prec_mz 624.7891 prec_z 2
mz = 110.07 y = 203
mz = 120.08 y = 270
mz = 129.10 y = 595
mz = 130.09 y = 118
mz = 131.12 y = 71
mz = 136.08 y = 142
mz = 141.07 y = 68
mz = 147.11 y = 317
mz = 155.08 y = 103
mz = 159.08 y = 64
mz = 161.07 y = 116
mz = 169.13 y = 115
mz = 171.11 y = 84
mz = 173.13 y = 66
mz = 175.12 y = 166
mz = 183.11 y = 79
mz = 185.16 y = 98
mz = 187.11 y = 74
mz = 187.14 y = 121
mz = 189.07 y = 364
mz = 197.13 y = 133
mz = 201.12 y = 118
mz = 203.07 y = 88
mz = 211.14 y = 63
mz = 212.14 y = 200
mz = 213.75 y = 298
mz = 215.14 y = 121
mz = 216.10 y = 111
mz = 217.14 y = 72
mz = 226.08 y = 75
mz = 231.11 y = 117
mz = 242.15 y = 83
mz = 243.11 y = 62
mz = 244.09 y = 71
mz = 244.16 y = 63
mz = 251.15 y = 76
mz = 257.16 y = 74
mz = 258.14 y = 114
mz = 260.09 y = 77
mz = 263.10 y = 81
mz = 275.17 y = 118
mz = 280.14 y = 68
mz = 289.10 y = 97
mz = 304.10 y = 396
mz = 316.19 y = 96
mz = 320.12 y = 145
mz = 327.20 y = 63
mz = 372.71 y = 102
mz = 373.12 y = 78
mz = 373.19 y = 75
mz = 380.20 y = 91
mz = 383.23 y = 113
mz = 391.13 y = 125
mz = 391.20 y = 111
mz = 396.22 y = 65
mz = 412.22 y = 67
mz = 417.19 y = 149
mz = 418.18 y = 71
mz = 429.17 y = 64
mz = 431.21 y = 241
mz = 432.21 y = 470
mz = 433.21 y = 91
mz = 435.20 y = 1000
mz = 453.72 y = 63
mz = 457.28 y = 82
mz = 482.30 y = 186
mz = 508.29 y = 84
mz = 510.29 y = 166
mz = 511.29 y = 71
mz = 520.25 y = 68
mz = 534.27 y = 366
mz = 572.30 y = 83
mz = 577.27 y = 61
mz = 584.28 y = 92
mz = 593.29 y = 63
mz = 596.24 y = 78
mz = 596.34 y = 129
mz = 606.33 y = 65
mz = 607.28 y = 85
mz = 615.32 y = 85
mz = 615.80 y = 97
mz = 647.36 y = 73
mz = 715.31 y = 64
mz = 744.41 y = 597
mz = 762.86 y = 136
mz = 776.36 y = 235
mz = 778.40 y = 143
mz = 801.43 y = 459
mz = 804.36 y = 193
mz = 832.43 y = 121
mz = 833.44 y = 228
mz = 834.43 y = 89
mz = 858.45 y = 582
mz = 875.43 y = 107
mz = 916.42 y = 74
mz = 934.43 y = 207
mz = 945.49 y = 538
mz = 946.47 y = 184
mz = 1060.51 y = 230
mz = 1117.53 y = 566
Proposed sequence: MGDSGGPLVC[Carbamidomethyl]QK (0.99)
Modifications: carbamidomethylation on C10 | Elemental formula: C50H85N15O18S2 | Calculated mass: 1247.5638 Da | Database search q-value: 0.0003 | Cleavage: one end was not made by the enzyme
Peak assignments: 129.10: y1-H2O, 130.09: y1-NH3, 147.11: y1, 155.08: int GP, 161.07: a2, 189.07: b2, 203.07: int DS, 211.14: int PL, 257.16: y2-H2O, 258.14: y2-NH3, 275.17: y2, 289.10: int C[Carbamidomethyl]Q, 304.10: b3, 372.71: y6++, 373.12: b4-H2O, 391.13: b4, 417.19: y3-H2O, 418.18: y3-NH3, 435.20: y3, 534.27: y4, 647.36: y5, 715.31: b8, 744.41: y6, 801.43: y7, 858.45: y8, 945.49: y9, 1060.51: y10, 1117.53: y11

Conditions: Species sampled: Danio rerio. Sample conditions: material: gastrointestinal tract. The proteins underwent trypsin digestion. How were the spectra acquired? On Q Exactive HF, using HCD.